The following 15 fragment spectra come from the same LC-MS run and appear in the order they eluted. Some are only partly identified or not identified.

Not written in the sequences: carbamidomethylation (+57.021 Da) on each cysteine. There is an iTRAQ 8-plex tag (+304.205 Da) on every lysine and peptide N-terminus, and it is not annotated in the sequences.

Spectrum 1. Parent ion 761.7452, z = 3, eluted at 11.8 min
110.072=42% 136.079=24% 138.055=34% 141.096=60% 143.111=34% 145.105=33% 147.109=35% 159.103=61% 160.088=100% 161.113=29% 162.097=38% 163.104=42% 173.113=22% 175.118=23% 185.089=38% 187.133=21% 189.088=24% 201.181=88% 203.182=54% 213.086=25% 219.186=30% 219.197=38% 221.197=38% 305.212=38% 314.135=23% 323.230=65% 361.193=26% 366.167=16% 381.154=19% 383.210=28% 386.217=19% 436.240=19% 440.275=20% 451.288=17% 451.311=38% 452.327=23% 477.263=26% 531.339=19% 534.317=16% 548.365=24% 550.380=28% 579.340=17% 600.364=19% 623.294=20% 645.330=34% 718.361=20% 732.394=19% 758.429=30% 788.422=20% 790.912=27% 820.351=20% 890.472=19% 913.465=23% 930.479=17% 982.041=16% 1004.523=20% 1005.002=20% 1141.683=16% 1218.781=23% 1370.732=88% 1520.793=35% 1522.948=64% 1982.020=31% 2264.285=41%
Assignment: unassigned

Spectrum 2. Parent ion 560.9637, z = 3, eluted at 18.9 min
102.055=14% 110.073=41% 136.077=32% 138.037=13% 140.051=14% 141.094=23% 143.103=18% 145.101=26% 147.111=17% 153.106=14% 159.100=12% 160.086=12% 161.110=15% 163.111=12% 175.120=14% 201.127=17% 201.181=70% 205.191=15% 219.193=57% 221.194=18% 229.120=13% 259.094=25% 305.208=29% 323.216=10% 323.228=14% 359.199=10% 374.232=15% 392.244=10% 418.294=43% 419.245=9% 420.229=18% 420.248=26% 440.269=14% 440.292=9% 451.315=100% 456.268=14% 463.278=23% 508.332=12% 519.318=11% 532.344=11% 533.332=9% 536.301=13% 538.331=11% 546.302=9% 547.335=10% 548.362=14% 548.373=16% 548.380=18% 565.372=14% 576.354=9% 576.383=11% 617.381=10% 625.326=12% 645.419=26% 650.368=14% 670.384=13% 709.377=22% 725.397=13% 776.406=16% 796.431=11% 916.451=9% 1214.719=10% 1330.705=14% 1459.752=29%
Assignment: unknown

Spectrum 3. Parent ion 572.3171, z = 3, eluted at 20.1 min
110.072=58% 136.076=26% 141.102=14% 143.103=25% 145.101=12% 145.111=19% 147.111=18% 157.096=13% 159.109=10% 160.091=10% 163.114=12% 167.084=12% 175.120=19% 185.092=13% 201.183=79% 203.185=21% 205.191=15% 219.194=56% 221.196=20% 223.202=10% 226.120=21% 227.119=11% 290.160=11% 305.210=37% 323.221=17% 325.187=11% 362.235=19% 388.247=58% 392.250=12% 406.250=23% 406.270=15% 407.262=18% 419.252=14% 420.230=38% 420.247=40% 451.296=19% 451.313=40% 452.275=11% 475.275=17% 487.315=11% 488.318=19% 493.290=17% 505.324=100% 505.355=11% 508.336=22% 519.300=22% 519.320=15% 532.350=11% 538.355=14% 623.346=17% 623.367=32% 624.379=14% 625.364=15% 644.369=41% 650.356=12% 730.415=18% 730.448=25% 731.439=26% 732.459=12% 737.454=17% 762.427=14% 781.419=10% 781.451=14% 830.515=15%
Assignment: DVMQGVHGLEGIR 0.25; alternatively something else 0.75
Annotation: imm H = 110.07, y1 = 175.12, cleaved tag = 305.21, a1 = 392.25, b1 = 420.25, b2 = 519.30, y6 = 644.37, b3 = 650.36, y7 = 781.42

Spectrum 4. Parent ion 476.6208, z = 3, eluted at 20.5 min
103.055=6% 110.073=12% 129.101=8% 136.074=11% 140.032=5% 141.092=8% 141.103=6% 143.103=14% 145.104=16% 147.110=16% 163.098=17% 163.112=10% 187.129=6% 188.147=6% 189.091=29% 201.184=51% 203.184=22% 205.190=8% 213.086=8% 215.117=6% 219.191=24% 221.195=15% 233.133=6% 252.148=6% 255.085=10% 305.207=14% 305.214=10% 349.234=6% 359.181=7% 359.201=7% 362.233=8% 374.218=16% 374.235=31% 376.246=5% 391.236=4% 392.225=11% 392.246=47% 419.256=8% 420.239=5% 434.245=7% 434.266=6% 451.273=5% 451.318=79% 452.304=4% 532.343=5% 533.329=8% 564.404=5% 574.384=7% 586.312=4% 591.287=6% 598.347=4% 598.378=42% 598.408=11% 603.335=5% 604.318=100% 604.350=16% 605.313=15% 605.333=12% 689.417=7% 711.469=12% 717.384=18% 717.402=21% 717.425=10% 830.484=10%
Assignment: SPDILFK 0.80; alternatively something else 0.20
Annotation: cleaved tag = 305.21, b1 = 392.25, y1 = 451.32, b3-18 = 586.31, y2 = 598.38, b3 = 604.32, y3 = 711.47, b4 = 717.40, b5 = 830.48

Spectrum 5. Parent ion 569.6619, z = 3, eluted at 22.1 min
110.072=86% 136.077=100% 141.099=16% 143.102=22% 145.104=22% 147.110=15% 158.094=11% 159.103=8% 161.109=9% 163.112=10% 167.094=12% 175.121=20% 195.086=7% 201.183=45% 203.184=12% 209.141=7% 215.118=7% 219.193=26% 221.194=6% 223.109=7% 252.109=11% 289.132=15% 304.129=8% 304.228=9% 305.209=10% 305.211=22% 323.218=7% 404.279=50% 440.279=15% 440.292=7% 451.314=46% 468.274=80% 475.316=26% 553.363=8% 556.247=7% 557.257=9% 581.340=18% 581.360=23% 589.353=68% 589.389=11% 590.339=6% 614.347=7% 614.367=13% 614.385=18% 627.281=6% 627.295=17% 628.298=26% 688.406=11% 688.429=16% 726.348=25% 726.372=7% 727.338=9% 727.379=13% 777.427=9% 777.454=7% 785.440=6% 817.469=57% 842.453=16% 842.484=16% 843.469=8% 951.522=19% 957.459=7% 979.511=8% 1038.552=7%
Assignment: VANVELYYK 0.98
Formula: C66[13C]14H127N17[15N]2O21
Annotation: imm Y = 136.08, cleaved tag = 305.21, b1 = 404.28, y1 = 451.31, b2 = 475.32, b3 = 589.35, y2 = 614.39, b4 = 688.43, y3 = 777.45, b5 = 817.47

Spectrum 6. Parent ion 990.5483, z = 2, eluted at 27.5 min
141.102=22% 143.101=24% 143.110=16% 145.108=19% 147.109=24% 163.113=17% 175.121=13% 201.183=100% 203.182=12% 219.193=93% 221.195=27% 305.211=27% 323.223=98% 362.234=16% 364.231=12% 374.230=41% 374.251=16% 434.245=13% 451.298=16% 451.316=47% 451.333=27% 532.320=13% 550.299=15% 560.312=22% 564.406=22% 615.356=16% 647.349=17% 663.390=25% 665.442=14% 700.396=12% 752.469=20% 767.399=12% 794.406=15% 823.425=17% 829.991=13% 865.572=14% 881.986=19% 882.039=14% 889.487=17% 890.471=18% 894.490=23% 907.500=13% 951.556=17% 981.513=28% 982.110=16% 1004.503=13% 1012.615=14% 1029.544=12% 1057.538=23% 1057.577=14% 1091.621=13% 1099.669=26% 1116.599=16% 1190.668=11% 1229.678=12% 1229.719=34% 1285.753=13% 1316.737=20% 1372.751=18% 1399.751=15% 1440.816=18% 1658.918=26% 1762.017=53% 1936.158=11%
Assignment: GTSIVTIDSGETNLLR 0.65; alternatively FGSRESM(ox)ISTIK 0.20; alternatively something else 0.15
The fragments do not clearly separate these candidates.
Annotation for the leading candidate: y1 = 175.12, cleaved tag = 305.21, b1 = 362.23, y10-18^2 = 550.30, b4 = 663.39, y8 = 889.49, y9 = 1004.50, b8 = 1091.62

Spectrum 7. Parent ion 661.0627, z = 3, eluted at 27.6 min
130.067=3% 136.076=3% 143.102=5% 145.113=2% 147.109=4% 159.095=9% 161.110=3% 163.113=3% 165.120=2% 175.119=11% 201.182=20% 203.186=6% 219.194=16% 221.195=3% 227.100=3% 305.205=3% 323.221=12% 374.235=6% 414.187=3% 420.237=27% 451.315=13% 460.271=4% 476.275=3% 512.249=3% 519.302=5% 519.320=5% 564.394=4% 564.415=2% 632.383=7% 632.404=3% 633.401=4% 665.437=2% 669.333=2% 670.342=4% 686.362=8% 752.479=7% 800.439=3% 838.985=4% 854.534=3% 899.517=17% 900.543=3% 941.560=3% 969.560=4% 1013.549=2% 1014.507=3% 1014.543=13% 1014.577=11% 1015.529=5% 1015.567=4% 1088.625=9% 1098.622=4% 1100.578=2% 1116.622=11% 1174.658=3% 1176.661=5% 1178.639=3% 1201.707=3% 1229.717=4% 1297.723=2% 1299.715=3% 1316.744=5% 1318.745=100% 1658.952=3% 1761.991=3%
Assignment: KSGSSSSSTIK 0.55; alternatively something else 0.45
Annotation: y1 = 451.32, b5-18^2 = 519.32, y2 = 564.39, y3 = 665.44, y4 = 752.48, b7 = 1229.72, b8-17 = 1299.72, b8 = 1316.74

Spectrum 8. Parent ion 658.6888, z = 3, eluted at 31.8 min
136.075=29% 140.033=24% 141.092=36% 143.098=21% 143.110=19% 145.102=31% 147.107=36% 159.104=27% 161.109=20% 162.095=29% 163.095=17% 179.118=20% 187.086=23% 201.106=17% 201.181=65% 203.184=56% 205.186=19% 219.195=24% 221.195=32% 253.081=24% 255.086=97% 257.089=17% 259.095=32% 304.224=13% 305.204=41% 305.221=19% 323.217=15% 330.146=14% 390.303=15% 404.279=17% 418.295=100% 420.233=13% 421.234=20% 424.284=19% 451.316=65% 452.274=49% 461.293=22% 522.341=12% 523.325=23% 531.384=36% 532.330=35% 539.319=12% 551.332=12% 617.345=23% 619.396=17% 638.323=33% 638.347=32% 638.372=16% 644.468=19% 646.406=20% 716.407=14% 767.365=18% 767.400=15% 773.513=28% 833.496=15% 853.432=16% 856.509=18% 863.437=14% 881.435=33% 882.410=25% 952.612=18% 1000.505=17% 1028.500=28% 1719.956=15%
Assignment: none found

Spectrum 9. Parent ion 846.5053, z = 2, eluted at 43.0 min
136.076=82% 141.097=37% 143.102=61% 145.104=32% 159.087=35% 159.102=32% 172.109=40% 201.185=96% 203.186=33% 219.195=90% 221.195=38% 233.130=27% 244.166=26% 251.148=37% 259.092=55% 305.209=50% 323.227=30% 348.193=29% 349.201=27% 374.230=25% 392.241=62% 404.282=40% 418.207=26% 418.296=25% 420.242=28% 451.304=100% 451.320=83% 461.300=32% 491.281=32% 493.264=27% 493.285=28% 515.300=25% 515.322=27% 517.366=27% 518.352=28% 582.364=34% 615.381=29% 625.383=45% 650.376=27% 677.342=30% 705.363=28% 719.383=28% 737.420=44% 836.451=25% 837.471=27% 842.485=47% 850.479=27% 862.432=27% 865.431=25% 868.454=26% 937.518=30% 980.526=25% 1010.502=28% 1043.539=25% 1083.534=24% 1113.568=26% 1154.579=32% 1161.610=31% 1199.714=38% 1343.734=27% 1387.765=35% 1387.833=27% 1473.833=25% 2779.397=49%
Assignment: STPFILFMK 0.60; alternatively something else 0.40
Annotation: b1 = 392.24, y1 = 451.32, b2 = 493.29, y2 = 582.36, b4 = 737.42, y7 = 1199.71

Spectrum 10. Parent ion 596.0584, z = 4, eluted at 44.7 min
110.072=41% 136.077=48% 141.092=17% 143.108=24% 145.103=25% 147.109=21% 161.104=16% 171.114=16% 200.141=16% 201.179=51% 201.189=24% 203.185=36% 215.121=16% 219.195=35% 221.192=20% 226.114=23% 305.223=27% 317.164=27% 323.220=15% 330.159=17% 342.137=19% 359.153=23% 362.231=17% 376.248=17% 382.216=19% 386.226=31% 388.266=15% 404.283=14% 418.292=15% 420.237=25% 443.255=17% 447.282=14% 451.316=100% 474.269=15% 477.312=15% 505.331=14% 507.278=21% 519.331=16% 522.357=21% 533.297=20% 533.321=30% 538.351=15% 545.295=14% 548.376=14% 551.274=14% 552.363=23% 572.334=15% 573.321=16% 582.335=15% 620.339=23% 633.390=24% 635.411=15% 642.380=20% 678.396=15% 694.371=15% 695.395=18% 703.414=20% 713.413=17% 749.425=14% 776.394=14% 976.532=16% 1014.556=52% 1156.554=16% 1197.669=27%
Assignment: unassigned

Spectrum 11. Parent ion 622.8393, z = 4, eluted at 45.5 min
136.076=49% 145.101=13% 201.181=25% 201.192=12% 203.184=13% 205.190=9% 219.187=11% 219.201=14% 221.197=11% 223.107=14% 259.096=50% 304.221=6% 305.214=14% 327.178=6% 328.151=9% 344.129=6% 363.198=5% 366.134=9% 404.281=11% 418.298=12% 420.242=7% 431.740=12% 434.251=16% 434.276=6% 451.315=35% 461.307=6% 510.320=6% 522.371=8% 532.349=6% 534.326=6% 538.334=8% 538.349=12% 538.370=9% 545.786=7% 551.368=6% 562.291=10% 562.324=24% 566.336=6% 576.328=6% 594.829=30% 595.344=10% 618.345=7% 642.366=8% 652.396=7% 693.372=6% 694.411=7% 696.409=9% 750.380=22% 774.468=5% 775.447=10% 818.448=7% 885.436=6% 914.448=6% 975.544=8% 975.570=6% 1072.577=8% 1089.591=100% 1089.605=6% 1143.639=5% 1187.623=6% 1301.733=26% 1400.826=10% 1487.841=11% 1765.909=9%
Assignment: unidentified

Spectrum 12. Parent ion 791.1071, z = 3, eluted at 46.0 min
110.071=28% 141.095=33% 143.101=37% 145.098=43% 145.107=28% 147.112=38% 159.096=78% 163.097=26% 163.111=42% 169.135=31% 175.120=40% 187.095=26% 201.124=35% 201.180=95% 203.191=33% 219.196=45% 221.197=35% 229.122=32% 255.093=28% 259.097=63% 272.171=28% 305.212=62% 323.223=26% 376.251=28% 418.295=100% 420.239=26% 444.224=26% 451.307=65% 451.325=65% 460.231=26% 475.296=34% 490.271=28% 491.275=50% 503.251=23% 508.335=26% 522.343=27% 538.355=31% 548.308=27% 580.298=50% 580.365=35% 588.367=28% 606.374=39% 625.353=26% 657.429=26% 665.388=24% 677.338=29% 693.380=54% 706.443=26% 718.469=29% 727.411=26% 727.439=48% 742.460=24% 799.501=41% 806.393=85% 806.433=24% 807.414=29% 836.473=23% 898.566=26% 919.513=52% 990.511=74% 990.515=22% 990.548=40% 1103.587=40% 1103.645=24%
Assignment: ADWELALVETSSNLSK 0.65; alternatively something else 0.35
Annotation: cleaved tag = 305.21, b1 = 376.25, y1 = 451.33, b2 = 491.28, y2 = 538.36, b4 = 806.39, b6 = 990.52, b7 = 1103.59

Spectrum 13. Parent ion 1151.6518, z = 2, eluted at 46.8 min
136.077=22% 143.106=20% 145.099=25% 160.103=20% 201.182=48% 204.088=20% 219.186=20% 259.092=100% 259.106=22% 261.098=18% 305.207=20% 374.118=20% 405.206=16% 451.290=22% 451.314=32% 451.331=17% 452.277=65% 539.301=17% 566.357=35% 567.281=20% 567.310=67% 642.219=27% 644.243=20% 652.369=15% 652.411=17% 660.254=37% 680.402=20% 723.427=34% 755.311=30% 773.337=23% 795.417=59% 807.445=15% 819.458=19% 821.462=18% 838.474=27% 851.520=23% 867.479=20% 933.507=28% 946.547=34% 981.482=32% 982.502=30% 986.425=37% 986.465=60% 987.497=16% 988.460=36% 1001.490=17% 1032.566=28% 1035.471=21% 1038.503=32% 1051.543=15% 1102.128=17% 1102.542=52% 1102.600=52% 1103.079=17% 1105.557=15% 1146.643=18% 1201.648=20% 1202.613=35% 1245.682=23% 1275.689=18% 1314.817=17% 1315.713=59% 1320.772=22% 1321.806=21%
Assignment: unassigned

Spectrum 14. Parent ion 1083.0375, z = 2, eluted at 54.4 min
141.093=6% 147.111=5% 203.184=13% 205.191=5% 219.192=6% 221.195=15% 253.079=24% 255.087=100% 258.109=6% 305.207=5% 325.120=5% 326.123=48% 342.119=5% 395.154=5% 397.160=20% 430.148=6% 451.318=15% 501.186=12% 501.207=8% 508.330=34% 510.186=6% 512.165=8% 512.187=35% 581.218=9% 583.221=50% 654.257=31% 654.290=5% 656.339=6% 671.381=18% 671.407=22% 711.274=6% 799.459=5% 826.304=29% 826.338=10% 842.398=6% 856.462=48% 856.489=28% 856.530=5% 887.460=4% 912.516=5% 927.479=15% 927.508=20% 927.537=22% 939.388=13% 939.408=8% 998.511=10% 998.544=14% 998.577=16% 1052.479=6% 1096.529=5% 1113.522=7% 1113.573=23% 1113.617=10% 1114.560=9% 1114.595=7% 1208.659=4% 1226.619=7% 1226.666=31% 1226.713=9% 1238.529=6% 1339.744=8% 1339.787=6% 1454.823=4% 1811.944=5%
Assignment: no reliable match

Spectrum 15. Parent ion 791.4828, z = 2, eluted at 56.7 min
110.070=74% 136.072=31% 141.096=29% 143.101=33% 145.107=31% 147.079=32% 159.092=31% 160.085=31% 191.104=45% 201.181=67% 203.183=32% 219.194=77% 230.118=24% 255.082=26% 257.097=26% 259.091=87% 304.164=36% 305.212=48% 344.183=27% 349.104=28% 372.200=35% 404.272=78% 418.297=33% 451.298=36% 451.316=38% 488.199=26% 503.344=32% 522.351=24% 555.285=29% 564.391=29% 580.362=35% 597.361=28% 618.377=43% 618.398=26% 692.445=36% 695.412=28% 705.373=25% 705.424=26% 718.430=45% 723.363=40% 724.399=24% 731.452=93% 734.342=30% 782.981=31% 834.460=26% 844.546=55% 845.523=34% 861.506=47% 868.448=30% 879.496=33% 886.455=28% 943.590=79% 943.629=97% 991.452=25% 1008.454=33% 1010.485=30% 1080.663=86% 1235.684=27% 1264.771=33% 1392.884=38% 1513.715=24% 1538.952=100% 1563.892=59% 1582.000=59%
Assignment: unknown

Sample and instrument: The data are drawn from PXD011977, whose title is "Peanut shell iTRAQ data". The analysed material came from Arachis hypogaea. Recorded for this sample: run type: fraction series; material: shell; extract: high-pH reversed-phase peptide fraction; itraq channels: mixed treatment conditions. Proteins were subjected to digestion with trypsin. The instrument used was TripleTOF 5600.